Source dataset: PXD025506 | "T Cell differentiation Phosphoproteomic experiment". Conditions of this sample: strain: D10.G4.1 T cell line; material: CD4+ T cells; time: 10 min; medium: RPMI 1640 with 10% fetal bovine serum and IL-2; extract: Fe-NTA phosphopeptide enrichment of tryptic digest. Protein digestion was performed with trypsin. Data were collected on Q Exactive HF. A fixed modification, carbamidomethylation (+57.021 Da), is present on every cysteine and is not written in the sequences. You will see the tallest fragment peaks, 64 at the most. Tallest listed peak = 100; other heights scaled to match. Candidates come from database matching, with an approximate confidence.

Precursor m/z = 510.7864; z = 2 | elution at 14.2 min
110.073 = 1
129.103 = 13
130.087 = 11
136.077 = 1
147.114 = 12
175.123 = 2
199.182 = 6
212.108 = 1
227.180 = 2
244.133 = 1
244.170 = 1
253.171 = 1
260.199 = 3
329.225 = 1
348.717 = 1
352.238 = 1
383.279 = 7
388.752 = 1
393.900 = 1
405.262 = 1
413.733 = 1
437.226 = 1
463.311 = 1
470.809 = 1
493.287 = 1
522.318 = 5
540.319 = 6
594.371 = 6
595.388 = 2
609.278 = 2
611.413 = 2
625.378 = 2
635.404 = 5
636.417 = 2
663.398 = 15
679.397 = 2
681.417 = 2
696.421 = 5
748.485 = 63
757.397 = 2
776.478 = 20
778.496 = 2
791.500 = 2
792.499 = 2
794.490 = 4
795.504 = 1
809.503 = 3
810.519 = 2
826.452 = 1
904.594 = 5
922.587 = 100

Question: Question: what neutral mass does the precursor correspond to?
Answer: Applying (m/z − 1.00728) × 2 yields 1019.558 Da.

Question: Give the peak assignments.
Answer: 776.478: b7-H3PO4 | 663.398: b6-H3PO4 | 129.103: y1-H2O | 147.114: y1 | 130.087: y1-NH3 | 383.279: b3 | 540.319: y5-H3PO4 | 594.371: b5 | 199.182: a2 | 696.421: y6-H3PO4 | 809.503: y7-H3PO4 | 260.199: y2 | 227.180: b2 | 329.225: y3-H3PO4 | 348.717: y6-H3PO4^2 | 463.311: b4-NH3

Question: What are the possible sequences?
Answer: LLRPNS(+79.97)LK (prob. 0.99)

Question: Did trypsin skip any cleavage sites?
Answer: No.

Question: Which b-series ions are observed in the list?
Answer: b2, b3 and b5.